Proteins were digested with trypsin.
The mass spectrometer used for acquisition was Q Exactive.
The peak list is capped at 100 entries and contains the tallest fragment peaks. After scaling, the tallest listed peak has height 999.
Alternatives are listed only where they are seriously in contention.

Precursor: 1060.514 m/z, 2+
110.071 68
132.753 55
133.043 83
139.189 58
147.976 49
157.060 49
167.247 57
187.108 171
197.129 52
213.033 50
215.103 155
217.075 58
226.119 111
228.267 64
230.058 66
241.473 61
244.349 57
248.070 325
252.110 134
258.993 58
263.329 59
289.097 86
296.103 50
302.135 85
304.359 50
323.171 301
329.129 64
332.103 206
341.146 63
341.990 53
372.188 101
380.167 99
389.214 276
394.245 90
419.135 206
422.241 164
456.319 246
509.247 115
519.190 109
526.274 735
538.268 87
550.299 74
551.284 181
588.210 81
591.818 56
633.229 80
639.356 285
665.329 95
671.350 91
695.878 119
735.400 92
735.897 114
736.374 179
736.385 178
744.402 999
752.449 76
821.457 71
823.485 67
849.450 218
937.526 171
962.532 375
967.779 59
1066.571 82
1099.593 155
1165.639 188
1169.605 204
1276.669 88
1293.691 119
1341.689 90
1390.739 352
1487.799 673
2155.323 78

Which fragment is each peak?
389.214,y3+
526.274,y4+
639.356,y5+
752.449,y6+
823.485,y7+
937.526,y8+
1066.571,y9+
1165.639,y10+
1293.691,y11+
1390.739,y12+
695.878,y12++
1487.799,y13+
744.402,y13++
215.103,b2+
302.135,b3+
519.190,b5+
633.229,b6+
372.188,y3-NH3+
509.247,y4-NH3+
1276.669,y11-NH3+
735.897,y13-NH3++
187.108,a2+
226.119,int. PQ
230.058,int. SC[Carbamidomethyl]-H2O
248.070,int. SC[Carbamidomethyl]
252.110,int. HN
323.171,int. PPQ
332.103,int. C[Carbamidomethyl]GN
380.167,int. HNQ
419.135,int. SC[Carbamidomethyl]GN
422.241,int. PPQV
551.284,int. PPQVE
665.329,int. PPQVEN
110.071,immonium H
133.043,immonium C(cam)

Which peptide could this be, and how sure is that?
DVSC[Carbamidomethyl]GNPPQVENAIIHNQK [99%]

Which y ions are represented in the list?
y3, y4, y5, y6, y7, y8, y9, y10, y11, y12 and y13.

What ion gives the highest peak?
At m/z 744.402 the ion is y13++, which denotes the last 13 residues (PPQVENAIIHNQK), charge 2+.

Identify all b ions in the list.
b2, b3, b5 and b6.

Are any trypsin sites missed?
No.